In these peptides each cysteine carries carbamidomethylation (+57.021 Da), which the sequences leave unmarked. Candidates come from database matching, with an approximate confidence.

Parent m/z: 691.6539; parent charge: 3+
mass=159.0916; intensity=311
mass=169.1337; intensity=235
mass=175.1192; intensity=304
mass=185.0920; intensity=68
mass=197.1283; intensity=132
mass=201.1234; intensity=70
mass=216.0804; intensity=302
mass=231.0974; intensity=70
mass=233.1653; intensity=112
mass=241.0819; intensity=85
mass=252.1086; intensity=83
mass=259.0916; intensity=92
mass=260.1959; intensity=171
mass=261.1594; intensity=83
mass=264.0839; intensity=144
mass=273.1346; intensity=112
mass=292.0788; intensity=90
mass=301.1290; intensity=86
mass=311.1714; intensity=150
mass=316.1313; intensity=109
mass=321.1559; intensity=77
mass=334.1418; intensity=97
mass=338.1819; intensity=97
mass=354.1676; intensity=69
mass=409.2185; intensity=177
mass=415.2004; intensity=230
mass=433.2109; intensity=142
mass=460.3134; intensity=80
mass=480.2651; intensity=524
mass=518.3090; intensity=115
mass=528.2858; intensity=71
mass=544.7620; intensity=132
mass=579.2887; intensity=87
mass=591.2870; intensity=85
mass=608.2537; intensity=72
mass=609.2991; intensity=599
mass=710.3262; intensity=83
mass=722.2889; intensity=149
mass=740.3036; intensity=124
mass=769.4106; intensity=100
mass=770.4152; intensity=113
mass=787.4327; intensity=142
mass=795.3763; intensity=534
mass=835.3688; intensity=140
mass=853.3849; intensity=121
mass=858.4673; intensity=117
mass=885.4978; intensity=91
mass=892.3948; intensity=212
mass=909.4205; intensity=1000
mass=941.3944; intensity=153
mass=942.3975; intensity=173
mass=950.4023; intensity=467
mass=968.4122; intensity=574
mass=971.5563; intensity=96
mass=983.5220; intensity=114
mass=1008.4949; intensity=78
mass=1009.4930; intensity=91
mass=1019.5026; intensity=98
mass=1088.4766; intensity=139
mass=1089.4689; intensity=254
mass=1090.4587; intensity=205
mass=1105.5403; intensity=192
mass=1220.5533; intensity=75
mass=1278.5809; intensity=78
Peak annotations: 175.12: y_1 +R, 338.18: y_2 +Y, 409.22: y_3 +A, 609.30: y_5 +EA, 795.38: y_6 +W, 909.42: y_7 +N, 1008.49: y_8 +V, 1105.54: y_9 +P, 259.09: b_2 +EE, 740.30: b_6, 853.38: b_7 +I, 968.41: b_8 +D, 1278.58: b_11 +PVN, 321.16: y_2-17, 591.29: y_5-18, 892.39: y_7-17, 544.76: y_9-17(2+), 241.08: b_2-18, 608.25: b_5-18, 722.29: b_6-18, 835.37: b_7-18, 950.40: b_8-18, 231.10: a_2, 169.13: internal PV-28, 197.13: internal PV, 252.11: internal HN, 273.13: internal NW-28, 301.13: internal NW, 311.17: internal PVN, 316.13: internal WE, 159.09: immonium W, 1009.49: y_8+i
Putative peptide: EEMVHNIDPVNWEAAYR, 99%
Molecular formula: C91H133N25O29S | Calculated mass: 2071.9422 Da | Precursor error: -1.1 ppm | Cleavages seen: 11 of 16 | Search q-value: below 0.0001 | Protein's organism: Nematostella vectensis | Observed mass: 2071.940 Da | Residues the ladder does not order: M3-N6, E13-A14

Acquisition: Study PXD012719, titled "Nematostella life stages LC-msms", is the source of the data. Organism: Nematostella vectensis. Enzyme used for proteolysis: trypsin. Instrument: Q Exactive; fragmentation: HCD.